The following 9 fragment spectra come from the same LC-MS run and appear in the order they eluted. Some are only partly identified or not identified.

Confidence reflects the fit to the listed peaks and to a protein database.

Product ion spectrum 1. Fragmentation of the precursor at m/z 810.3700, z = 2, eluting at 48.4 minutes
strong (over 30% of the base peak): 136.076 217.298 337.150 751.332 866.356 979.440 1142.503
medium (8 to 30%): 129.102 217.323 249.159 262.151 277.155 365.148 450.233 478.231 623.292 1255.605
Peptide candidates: {"SGGYLYLN(deam)GSSGSNSR": "90%"}
Species: Streptococcus mutans
Observed mass: 1618.725 Da
Assigned peaks:
y8	751.332
y10	979.440
y11	1142.503
y9	866.356
immonium Y	136.076
a4	337.150
y12	1255.605
b4	365.148
b5	478.231
a5	450.233
int YL-CO	249.159
b6-H2O	623.292
y2	262.151
int YL	277.155

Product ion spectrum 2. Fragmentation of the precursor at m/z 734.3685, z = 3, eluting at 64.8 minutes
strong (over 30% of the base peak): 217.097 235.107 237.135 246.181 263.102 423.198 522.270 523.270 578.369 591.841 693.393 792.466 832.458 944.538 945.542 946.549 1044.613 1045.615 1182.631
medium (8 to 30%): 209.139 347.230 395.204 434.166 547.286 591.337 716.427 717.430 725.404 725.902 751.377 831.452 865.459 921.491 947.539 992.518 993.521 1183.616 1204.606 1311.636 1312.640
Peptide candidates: {"FDGNVEVKEGGFEVN(deam)GKFVK as its M+1 isotope": "55%", "anything else": "45%"}
Observed mass: 2200.084 Da (M+1 peak)
Assigned peaks:
y6	693.393
y5	578.369
y11	1182.631
y2	246.181
y7	792.466
a2	235.107
b2	263.102
y12 iso1	1312.640
y8	921.491
b4	434.166
y12	1311.636

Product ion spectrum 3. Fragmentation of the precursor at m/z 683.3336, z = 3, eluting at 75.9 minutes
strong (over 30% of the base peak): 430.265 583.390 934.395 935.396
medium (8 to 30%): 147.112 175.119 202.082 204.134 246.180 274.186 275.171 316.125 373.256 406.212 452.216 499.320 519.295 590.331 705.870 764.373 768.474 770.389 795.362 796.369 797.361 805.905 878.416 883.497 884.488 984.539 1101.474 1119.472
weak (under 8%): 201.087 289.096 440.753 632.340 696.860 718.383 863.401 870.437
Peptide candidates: {"SNNLGGFEGGMTN(deam)GQPIVVR": "90%"}
Species: Streptococcus mutans
Observed mass: 2046.979 Da
Assigned peaks:
y5	583.390
y8	883.497
y7	768.474
b2	202.082
y9	984.539
y1	175.119
y2	274.186
b3	316.125
y3	373.256

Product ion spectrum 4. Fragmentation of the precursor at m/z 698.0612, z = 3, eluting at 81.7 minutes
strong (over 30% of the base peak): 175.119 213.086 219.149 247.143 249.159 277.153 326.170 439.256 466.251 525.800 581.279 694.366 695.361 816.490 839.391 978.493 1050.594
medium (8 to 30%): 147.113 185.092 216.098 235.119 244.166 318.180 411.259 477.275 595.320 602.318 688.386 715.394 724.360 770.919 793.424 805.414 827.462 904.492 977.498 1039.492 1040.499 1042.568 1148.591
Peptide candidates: {"IPDIIYIVDPHKEQ(deam)IAVK": "90%"}
Species: Streptococcus mutans
Observed mass: 2091.162 Da
Assigned peaks:
b3	326.170
y9++	525.800
b4	439.256
y9	1050.594
y7	816.490
y13++	770.919
a4	411.259
y1	147.113
y10-NH3	1148.591
y8++	477.275
int PDIIY	602.318
y6	688.386
b6	715.394
y14++	827.462
b9	1042.568

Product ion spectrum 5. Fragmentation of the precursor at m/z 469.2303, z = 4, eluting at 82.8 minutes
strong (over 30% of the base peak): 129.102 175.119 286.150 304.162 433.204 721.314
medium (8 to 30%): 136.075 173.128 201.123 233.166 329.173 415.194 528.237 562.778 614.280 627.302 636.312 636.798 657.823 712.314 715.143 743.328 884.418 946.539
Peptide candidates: {"FLKPGFEAITEAVEER with a calcium ion in place of two protons (+37.947 Da); the site is not settled": "40%", "anything else": "60%"}
Observed mass: 1872.892 Da
Assigned peaks:
y1	175.119
y3	433.204
y2	304.162
y2-H2O	286.150
y13++	743.328
a2	233.166
y3-H2O	415.194
b11-H2O++	627.302
y9++	528.237

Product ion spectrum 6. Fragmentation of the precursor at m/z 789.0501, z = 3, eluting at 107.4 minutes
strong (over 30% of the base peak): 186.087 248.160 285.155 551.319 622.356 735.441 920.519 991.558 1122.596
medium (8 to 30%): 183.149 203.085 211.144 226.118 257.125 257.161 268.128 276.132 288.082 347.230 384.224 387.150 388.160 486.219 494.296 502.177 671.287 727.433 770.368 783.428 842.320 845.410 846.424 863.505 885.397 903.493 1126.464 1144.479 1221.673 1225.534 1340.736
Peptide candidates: {"NAVVDGDVDN(deam)GSVMAGQIAGFVTK": "90%"}
Species: Streptococcus mutans
Observed mass: 2364.128 Da
Assigned peaks:
b3	285.155
y9	920.519
y6	622.356
y10	991.558
y11	1122.596
b2	186.087
y5	551.319
y7	735.441
y2	248.160
b12-H2O	1126.464
int VDGD	387.150
y3	347.230
b4	384.224
int DGD	288.082
b8	770.368
a3	257.161
y4	494.296
b9	885.397
b13-H2O	1225.534
int AGQ	257.125
b3-NH3	268.128
int MA	203.085
b12	1144.479
y12	1221.673
y8	863.505
int AGF	276.132
y9-NH3	903.493

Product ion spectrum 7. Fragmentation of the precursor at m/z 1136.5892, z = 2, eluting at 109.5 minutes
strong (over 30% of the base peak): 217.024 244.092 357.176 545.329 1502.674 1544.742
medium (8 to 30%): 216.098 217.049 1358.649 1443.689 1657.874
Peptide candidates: {"NEIVSALTGEENDLQLPTLSK as its M+1 isotope": "30%", "NELVSALTGEENDLQLPTLSK as its M+1 isotope": "30%", "anything else": "40%"}
The I/L forms fit the peaks equally well.
Observed mass: 2271.164 Da (M+1 peak)
Assigned peaks (best match):
y5	545.329
b3	357.176
b2	244.092
y15	1657.874
a2	216.098

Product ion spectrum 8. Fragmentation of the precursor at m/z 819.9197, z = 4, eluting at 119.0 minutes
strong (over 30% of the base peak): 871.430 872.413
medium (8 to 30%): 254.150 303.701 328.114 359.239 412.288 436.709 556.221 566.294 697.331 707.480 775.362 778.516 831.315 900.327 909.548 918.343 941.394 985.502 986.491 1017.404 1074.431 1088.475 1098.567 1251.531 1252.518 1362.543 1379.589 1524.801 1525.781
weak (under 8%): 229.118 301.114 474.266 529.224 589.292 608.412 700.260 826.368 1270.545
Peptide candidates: {"KLGIPVVAMVDTNADPDDIDVIIPAN(deam)DDAIR": "85%", "anything else": "15%"}
Species: Streptococcus mutans
Observed mass: 3275.650 Da
Assigned peaks:
y8	872.413
int PDDID	556.221
y9	985.502
y8++	436.709
int DPD	328.114
b4	412.288
b8	778.516
b7	707.480
y10	1098.567
b9	909.548
y3	359.239
y7	775.362
b15	1524.801
b6	608.412
y5	589.292
int NAD	301.114
y4	474.266
int DI	229.118

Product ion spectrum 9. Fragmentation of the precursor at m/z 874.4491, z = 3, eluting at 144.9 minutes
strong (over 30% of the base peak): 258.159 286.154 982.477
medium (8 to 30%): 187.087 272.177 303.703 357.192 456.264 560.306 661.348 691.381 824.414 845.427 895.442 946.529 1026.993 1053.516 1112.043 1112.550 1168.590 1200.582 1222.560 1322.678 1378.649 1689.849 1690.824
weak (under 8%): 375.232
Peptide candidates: unknown
Observed mass: 2620.325 Da

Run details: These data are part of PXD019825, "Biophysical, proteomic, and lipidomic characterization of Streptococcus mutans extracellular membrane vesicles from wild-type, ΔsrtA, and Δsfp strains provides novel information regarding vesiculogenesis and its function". Species sampled: Streptococcus mutans serotype C. Experimental condition: material: cytoplasmic membrane; medium: Terleckyj defined medium; genotype: srtA deletion. Cleaved with trypsin. The instrument was Q Exactive HF.